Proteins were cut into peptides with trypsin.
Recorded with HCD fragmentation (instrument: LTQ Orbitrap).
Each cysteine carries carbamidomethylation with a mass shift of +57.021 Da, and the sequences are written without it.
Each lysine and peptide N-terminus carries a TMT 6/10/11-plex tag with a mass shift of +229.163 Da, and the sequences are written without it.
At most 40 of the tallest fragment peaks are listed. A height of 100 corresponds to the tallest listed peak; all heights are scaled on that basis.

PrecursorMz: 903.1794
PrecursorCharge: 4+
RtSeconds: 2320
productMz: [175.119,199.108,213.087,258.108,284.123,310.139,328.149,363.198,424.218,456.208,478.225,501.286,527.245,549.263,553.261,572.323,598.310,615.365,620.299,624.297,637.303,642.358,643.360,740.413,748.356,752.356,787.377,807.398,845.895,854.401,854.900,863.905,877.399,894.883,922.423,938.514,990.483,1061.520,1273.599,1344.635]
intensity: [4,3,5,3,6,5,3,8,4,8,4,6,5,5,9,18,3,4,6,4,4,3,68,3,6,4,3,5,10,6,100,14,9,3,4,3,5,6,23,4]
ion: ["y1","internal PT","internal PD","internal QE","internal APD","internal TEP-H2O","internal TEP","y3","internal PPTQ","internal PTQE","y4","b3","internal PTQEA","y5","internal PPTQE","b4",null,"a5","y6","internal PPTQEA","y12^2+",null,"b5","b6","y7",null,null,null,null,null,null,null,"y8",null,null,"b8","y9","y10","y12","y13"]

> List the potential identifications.
  AAEAAPPTQEAQGETEPTEQAPDALEQAADTSR (almost certain)

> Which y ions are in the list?
y1, y3, y4, y5, y6, y7, y8, y9, y10, y12 and y13.

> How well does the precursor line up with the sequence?
Calculation gives m/z 903.1802, hence an error of -0.9 ppm.

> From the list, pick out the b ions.
b3, b4, b5, b6 and b8.